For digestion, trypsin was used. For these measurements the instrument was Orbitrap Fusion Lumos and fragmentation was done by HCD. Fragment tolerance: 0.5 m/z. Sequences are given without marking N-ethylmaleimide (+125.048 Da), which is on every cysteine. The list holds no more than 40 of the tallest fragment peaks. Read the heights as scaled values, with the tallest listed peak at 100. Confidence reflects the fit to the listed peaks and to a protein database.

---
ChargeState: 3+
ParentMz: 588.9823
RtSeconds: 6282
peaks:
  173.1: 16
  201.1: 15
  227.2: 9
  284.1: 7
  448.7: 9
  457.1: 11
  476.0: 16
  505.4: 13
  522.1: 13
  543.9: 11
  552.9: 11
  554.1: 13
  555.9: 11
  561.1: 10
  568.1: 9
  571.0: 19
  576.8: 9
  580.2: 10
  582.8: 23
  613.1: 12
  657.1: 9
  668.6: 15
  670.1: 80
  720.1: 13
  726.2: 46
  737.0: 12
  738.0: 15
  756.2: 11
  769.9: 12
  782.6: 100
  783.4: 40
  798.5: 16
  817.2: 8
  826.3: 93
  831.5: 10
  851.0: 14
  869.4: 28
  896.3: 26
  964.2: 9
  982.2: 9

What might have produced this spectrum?
1. LSLDCLVILGGNGTHK (99%)

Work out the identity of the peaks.
  284.1 y2
  555.9 y5
  613.1 y6
  670.1 y7
  896.3 y9
  448.7 y9^2
  668.6 y12^2
  726.2 y13^2
  782.6 y14^2
  826.3 y15^2
  201.1 b2
  657.1 b5
  869.4 b7
  982.2 b8
  576.8 b10^2
  817.2 y15-18^2
  582.8 prec-18^3

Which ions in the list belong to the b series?
b2, b5, b7, b8 and b10.

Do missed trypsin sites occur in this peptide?
Missed sites: 0.

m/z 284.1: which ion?
Peak m/z 284.1 -> y2: the last 2 residues (HK), charge 1+.